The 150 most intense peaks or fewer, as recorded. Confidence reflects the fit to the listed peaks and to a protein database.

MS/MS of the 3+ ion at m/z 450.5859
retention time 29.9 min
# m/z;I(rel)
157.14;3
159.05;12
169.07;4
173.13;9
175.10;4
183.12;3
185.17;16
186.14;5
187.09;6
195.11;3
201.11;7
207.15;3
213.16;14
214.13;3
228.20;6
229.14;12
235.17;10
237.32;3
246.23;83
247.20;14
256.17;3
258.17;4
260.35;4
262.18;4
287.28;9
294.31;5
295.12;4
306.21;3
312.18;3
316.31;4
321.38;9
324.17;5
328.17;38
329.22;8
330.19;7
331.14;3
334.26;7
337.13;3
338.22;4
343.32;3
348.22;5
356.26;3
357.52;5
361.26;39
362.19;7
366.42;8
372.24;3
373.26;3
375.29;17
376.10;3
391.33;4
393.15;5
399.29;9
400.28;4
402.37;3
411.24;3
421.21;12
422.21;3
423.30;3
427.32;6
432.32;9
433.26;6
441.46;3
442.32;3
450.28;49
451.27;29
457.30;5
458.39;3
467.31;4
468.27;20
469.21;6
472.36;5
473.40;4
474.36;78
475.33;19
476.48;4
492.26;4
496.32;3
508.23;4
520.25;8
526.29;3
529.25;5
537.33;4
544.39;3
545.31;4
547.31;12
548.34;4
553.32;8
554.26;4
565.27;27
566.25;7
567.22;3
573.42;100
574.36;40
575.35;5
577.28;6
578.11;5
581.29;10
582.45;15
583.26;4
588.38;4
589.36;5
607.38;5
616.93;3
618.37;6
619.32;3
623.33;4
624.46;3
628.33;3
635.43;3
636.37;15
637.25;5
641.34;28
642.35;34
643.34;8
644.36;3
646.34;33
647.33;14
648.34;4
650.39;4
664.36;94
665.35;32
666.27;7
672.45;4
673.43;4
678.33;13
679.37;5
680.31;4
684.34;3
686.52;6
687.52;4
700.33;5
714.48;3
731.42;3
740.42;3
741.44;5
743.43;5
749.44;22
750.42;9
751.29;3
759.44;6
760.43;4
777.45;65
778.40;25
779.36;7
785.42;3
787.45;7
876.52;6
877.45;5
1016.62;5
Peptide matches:
1. VPHGESGIVLDVK (very strong, 99%)
Mods: none
Chemical formula: C60H100N16O19
Calculated mass: 1348.7351 Da
Mass error: +0.6 ppm
Share of listed intensity explained: 43%
Bonds covered: 9 of 12
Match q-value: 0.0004
Order not shown by the fragments: V1-H3, V12-K13
Labelled peaks:
- y2, 246.23
- y5²⁺, 287.28
- a3, 306.21
- b3, 334.26
- y3, 361.26
- y3 isotope, 362.19
- b4, 391.33
- y4, 474.36
- y4 isotope, 475.33
- b5, 520.25
- y5, 573.42
- y5 isotope, 574.36
- b6, 607.38
- b7-H2O, 646.34
- b7-H2O isotope, 647.33
- b7, 664.36
- b7 isotope, 665.35
- y6, 686.52
- y6 isotope, 687.52
- b8, 777.45
- b8 isotope, 778.40
- b9, 876.52
- y10, 1016.62

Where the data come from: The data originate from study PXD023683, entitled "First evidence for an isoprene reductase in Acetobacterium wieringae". Pooled cell aggregates bead-beaten, 30 kDa filter washed, FASP with DTT/iodoacetamide and trypsin; nanoLC C18 30 min gradient, Orbitrap Fusion Lumos positive ESI data-dependent acquisition, label-free. Digestion enzyme: trypsin. The measurements used Orbitrap Fusion Lumos as the mass spectrometer and HCD for fragmentation. Fragment tolerance: 0.5 m/z.